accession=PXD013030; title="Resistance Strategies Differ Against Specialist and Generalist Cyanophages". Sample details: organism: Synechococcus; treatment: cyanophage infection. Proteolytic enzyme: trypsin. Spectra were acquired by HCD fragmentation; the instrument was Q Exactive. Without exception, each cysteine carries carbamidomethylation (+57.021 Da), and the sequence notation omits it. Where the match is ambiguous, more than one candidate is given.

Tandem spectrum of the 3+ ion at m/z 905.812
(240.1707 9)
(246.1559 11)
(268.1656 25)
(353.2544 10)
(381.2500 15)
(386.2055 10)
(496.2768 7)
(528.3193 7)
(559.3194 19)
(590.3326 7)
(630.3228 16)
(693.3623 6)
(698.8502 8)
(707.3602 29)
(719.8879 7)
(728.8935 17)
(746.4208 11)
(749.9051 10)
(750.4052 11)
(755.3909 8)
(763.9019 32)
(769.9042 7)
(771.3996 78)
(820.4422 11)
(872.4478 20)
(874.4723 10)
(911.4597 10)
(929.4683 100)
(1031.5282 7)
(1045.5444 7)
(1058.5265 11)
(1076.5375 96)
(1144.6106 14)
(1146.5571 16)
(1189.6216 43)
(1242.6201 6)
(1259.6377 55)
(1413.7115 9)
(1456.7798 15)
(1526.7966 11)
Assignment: LPEHIGVQGNVDPGLLFGTPDAIEAR (0.99)
Mods: none | Molecular formula: C121H191N33O38 | Monoisotopic mass: 2714.4028 Da | Matched intensity: 90% | Backbone bonds with an ion: 14 of 25 | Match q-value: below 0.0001 | Stretches of unproven order: L1-I5, G6-V7, G9-N10, P13-G14, P20-D21, A22-E24, A25-R26
Peaks accounted for: 929.47 (y9), 1076.54 (y10), 771.40 (y7), 1259.64 (b12), 1189.62 (y11), 763.90 (b15^2+), 707.36 (b14^2+), 268.17 (int PGL), 872.45 (y8), 559.32 (y5), 728.89 (y14^2+), 630.32 (b12^2+), 1456.78 (y14), 381.25 (int PGLL), 1144.61 (b11), 1526.80 (b15), 1058.53 (y10-H2O), 820.44 (b16^2+), 746.42 (b7), 246.16 (y2), 874.47 (b8), 911.46 (y9-H2O), 386.21 (y7^2+), 1413.71 (b14), 698.85 (b14-NH3^2+), 755.39 (b15-NH3^2+), 719.89 (y14-H2O^2+), 1045.54 (b10), 528.32 (int PGLLF), 590.33 (b5), 1242.62 (b12-NH3)